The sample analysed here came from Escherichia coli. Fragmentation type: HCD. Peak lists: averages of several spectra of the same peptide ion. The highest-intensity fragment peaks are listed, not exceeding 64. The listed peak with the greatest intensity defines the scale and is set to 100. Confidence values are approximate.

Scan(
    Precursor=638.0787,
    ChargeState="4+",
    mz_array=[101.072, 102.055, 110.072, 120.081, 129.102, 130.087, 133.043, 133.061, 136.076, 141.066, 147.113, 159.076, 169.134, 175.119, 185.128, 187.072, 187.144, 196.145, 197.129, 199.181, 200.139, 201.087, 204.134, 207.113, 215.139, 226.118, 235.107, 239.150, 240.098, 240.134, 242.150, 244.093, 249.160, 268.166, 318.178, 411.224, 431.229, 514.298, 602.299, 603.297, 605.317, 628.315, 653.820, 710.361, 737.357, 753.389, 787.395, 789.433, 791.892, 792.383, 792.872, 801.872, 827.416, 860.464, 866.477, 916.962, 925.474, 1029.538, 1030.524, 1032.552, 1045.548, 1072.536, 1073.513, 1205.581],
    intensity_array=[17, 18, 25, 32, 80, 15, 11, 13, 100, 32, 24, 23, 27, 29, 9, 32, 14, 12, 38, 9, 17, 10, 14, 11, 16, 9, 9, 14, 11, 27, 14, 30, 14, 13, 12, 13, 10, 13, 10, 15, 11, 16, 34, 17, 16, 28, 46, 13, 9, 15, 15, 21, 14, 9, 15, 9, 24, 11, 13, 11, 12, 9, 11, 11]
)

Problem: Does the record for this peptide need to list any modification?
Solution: Yes, as follows: carbamidomethylation on C14.

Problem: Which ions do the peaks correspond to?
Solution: {"147.113": "y1 +K", "204.134": "y2 +G", "318.178": "y3 +N", "514.298": "y5 +PV", "1045.548": "y9", "1205.581": "y10 +C(cam)", "603.297": "y10++", "653.820": "y11++ +T", "710.361": "y12++ +L", "791.892": "y13++ +Y", "827.416": "y14++ +A", "925.474": "y16++ +PV", "187.072": "b2 +AD", "244.093": "b3 +G", "129.102": "y1-H2O", "130.087": "y1-NH3", "916.962": "y16-NH3++", "159.076": "a2", "268.166": "internal-PVA", "431.229": "internal-PVAY", "101.072": "immonium Q", "120.081": "immonium F", "133.043": "immonium C(cam)", "136.076": "immonium Y", "792.383": "y13++ 13C", "792.872": "y13++ 13C2"}

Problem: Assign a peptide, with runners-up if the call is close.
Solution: ADGSLQKPVAYLTC(cam)NFNRPVNGK (confidence 0.99)

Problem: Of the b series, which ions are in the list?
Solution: b2 and b3.

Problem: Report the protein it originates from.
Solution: Oligopeptidase A (prlC, P27298), residues 433 to 455.